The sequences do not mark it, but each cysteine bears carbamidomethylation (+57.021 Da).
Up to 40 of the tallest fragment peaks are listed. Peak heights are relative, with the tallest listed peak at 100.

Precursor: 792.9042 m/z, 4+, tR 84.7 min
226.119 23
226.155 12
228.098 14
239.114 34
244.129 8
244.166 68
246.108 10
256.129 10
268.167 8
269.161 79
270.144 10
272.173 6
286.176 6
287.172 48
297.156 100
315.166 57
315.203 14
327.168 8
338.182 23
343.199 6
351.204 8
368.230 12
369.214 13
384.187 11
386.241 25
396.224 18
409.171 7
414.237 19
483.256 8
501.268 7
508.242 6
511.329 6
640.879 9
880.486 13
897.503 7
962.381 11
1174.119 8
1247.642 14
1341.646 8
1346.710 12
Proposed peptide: AGSVVSSAYSAEHEPLTSDGLRRGETPVAPK
Confidence in the match: probable, 90%
Modifications: none
Calculated mass: 3167.5847 Da
Error: +0.9 ppm
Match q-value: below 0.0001
Protein: tRNA pseudouridine synthase A-like protein (LtaPh_1909300, A0A640KFM5)
Residues: 495-525
Protein's organism: Leishmania tarentolae
Observed mass: 3167.588 Da
Order not fixed by the main ion series: A1-V4, S7-Y9, S10-E14, P15-D19, G20-T26, P27-V28, P30-K31
Identified fragments:
226.119 23 internal GSV-18
226.155 12 y2-18
228.098 14 internal SSA-18
239.114 34 unassigned
244.129 8 internal GSV
244.166 68 y2
246.108 10 internal SSA
256.129 10 unassigned
268.167 8 internal PVA
269.161 79 unassigned
270.144 10 unassigned
272.173 6 unassigned
286.176 6 internal SVV
287.172 48 a4
297.156 100 b4-18
315.166 57 b4
315.203 14 y3
327.168 8 unassigned
338.182 23 unassigned
343.199 6 internal GSVV
351.204 8 unassigned
368.230 12 unassigned
369.214 13 internal TPVA
384.187 11 unassigned
386.241 25 a5
396.224 18 b5-18
409.171 7 internal SSAY
414.237 19 b5
483.256 8 b6-18
501.268 7 b6
508.242 6 unassigned
511.329 6 y5
640.879 9 y12^2
880.486 13 unassigned
897.503 7 y17^2
962.381 11 unassigned
1174.119 8 y22^2
1247.642 14 unassigned
1341.646 8 unassigned
1346.710 12 unassigned

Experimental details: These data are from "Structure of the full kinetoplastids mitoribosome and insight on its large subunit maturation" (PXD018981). The study's record names Leishmania tarentolae and Trypanosoma cruzi cruzi. Protease: trypsin. Acquisition: HCD on Q Exactive.